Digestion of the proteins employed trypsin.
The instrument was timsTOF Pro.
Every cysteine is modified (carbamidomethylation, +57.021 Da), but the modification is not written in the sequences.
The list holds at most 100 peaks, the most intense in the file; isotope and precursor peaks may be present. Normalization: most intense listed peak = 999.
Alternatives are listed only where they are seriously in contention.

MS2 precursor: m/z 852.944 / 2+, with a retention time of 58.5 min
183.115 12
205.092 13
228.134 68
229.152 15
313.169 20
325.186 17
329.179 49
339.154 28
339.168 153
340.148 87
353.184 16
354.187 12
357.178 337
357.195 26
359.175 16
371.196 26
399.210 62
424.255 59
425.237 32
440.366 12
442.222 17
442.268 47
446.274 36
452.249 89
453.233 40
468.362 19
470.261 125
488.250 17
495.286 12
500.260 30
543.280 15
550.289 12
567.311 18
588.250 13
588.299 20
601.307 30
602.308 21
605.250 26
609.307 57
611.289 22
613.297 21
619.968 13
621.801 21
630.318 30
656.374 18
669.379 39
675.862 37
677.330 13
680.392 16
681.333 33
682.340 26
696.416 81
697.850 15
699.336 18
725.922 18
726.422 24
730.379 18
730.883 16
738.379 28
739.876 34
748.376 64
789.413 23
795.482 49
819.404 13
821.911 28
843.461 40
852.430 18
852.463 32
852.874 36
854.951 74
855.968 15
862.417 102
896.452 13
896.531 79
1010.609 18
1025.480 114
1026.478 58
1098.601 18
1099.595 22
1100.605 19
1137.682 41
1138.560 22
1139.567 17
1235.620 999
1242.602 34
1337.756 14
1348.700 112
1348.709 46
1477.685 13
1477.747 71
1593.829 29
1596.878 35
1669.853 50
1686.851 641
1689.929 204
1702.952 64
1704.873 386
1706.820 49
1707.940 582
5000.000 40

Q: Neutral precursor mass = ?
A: M = (m/z − 1.00728) × 2 = 1703.873 Da.

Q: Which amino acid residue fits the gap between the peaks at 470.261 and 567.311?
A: Here the gap is 97.050, a match for proline (P) with its residue mass of 97.053.

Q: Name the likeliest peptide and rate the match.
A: QVEIPLYNFTTHSR
Confidence: very high, 99%

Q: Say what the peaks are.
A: 228.134 (b2); 329.179 (a3); 339.168 (b3-18); 340.148 (b3-17); 357.178 (b3); 399.210 (y3); 442.268 (a4); 452.249 (b4-18); 453.233 (b4-17); 470.261 (b4); 488.250 (int. PLYN); 500.260 (y4); 550.289 (b5-17); 567.311 (b5); 601.307 (y5); 602.308 (y5 isotope); 609.307 (y10-18^2+); 680.392 (b6); 730.379 (y12-18^2+); 730.883 (y12-18^2+ isotope); 748.376 (y6); 843.461 (b7); 862.417 (y7); 1025.480 (y8); 1026.478 (y8 isotope); 1138.560 (y9); 1139.567 (y9 isotope); 1235.620 (y10); 1348.700 (y11); 1477.747 (y12); 1704.873 (prec)

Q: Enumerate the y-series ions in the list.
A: y3, y4, y5, y6, y7, y8, y9, y10, y11 and y12.